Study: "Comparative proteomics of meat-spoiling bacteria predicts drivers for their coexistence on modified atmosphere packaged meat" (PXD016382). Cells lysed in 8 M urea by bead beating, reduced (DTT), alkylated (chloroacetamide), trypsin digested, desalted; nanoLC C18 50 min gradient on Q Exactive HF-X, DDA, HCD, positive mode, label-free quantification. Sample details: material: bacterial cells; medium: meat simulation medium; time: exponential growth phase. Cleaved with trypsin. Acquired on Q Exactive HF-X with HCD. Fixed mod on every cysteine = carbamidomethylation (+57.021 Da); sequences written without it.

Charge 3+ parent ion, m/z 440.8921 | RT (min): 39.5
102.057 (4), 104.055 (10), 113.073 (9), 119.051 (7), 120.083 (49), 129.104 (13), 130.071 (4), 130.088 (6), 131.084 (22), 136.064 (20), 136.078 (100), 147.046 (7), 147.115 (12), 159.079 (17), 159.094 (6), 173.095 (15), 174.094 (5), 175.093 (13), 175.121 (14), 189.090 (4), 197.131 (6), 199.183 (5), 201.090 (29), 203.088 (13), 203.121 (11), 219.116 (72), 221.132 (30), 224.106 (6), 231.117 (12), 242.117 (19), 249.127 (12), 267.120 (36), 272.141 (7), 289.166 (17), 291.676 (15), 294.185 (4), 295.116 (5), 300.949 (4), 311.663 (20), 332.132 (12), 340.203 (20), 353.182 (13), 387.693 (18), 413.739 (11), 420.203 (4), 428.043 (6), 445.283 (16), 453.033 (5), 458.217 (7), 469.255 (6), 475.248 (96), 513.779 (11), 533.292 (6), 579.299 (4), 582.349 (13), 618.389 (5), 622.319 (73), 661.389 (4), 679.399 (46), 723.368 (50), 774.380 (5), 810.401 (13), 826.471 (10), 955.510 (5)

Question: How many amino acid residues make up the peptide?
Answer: 11 residues.

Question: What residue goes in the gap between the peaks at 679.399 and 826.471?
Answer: It works out to 147.072, which fits phenylalanine (F) (residue mass 147.068).

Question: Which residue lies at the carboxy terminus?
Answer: That is lysine (K).

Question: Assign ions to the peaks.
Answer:
* 147.115 = y(1)+ +K
* 445.283 = y(4)+ +GQL
* 582.349 = y(5)+ +H
* 291.676 = y(5)++
* 679.399 = y(6)+ +P
* 340.203 = y(6)++
* 826.471 = y(7)+ +F
* 413.739 = y(7)++
* 955.510 = y(8)+ +E
* 513.779 = y(9)++ +A
* 579.299 = y(10)++ +M
* 295.116 = b(2)+ +YM
* 129.104 = y(1)-H2O+
* 130.088 = y(1)-NH3+
* 469.255 = y(8)-H2O++
* 267.120 = a(2)+
* 332.132 = internal-MAE
* 420.203 = internal-PHGQ
* 533.292 = internal-PHGQL
* 102.057 = imm(E)
* 104.055 = imm(M)
* 120.083 = imm(F)
* 136.078 = imm(Y)

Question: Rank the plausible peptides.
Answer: YMAEFPHGQLK
Match probability: 99%
Looks chimeric with: ASTFWNR, 2+, precursor 441.22. Ions: b(2)+ 159.079, y(1)+ 175.121, y(2)+ 289.166, y(3)+ 475.248, y(4)+ 622.319, y(5)+ 723.368, y(6)+ 810.401